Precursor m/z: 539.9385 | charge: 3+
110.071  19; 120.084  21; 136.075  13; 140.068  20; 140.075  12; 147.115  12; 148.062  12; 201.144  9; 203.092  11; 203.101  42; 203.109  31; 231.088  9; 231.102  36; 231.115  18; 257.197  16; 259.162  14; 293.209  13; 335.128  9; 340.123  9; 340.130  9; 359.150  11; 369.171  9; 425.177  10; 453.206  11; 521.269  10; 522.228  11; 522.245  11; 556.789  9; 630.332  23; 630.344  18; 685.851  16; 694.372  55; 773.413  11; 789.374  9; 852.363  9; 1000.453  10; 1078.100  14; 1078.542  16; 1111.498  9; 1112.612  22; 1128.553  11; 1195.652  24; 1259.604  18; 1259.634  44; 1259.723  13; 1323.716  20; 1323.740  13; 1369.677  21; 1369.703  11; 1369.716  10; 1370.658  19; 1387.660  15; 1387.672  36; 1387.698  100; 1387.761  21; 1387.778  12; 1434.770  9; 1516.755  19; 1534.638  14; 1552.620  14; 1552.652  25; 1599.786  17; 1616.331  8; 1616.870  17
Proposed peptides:
1) TEQFASM(ox)RDLYIK	99%
Modified residues: oxidation on M7 | Formula: C71H112N18O23S | Calculated mass: 1616.7868 Da | Precursor mass error: +4.2 ppm | Matched intensity: 44% | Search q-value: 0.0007 | Measured neutral mass: 1616.794 Da
Annotation: {"y11": 1387.698, "y11 2+": 694.372, "y10": 1259.634, "a2": 203.101, "b2": 231.102, "y10-CH4SO": 1195.652, "y10 2+": 630.332, "y9": 1112.612, "immonium F": 120.084, "y11-CH4SO": 1323.716, "y12": 1516.755, "y11-NH3": 1370.658, "y11-NH3 2+": 685.851, "immonium Y": 136.075, "y1": 147.115, "y11-H2O": 1369.703, "b3": 359.150, "y8 2+": 521.269, "y9 2+": 556.789}

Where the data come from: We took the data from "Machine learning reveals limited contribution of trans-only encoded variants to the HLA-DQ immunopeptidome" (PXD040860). The sample analysed here came from Homo sapiens. The sample: run type: fraction series; strain: IHW09063; material: HLA-homozygous B lymphoblastoid cells; medium: RPMI with 15% fetal bovine serum and sodium pyruvate; extract: HLA-DQ-bound peptides (SPVL3 antibody affinity eluate); fraction: RP-HPLC fraction 21. These are peptides measured without any protease digest. The peptides were measured on TripleTOF 5600.